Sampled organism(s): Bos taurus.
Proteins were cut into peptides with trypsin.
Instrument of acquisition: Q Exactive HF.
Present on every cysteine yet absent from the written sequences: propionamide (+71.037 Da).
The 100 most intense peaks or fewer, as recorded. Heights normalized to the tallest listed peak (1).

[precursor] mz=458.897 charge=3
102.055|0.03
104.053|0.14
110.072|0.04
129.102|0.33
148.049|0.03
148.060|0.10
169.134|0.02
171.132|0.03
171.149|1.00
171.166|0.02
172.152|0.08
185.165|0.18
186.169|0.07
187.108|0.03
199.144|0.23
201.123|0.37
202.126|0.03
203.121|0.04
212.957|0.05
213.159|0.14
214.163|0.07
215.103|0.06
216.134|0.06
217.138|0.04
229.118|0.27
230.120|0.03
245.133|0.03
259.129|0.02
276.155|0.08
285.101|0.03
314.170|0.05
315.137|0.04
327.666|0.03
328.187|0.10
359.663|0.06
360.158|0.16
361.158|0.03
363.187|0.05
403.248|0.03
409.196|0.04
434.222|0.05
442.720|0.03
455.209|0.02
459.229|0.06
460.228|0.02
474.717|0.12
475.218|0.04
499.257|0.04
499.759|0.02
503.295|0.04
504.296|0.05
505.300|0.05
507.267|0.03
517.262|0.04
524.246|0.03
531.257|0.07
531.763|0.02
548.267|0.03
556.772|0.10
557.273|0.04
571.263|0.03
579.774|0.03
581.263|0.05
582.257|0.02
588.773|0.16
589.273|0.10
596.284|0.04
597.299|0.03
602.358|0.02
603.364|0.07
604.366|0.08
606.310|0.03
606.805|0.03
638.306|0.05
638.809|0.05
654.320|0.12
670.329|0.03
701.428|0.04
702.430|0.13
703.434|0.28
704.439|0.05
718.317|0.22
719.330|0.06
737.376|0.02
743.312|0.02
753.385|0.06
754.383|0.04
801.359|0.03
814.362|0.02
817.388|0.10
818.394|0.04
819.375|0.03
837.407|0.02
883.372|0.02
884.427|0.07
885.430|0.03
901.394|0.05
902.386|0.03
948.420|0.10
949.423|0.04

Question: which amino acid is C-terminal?
Glutamate (E).

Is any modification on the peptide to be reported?
Yes. What should be reported: oxidation on M8.

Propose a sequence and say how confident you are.
VVDLMVHM[+15.9949]ASKE [99%]

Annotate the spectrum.
102.055 E immonium
104.053 M immonium
110.072 H immonium
148.060 y1
171.149 a2
172.152 a2 iso1
187.108 int. VD-CO
199.144 b2
201.123 int. DL-CO
202.126 int. DL-CO iso1
215.103 int. VD
216.134 int. SK
217.138 int. LM-CO
229.118 int. DL
230.120 int. DL iso1
245.133 int. LM
259.129 y2-NH3
276.155 y2
285.101 int. HM[+15.9949]
314.170 b3
327.666 y6-CH4SO++
328.187 int. VDL
359.663 y6++
360.158 int. DLM
361.158 int. DLM iso1
363.187 y3
409.196 y7++
434.222 y4
442.720 y8-CH4SO++
455.209 int. VHM[+15.9949]A
459.229 int. VDLM
474.717 y8++
475.218 y8++ iso1
499.257 y9-CH4SO++
499.759 y9-CH4SO++ iso1
517.262 y5-CH4SO
531.257 y9++
531.763 y9++ iso1
556.772 y10-CH4SO++
557.273 y10-CH4SO++ iso1
581.263 y5
588.773 y10++
589.273 y10++ iso1
606.310 y11-CH4SO++
638.306 y11++
638.809 y11++ iso1
654.320 y6-CH4SO
718.317 y6
753.385 y7-CH4SO
754.383 y7-CH4SO iso1
817.388 y7
818.394 y7 iso1
884.427 y8-CH4SO
885.430 y8-CH4SO iso1
948.420 y8
949.423 y8 iso1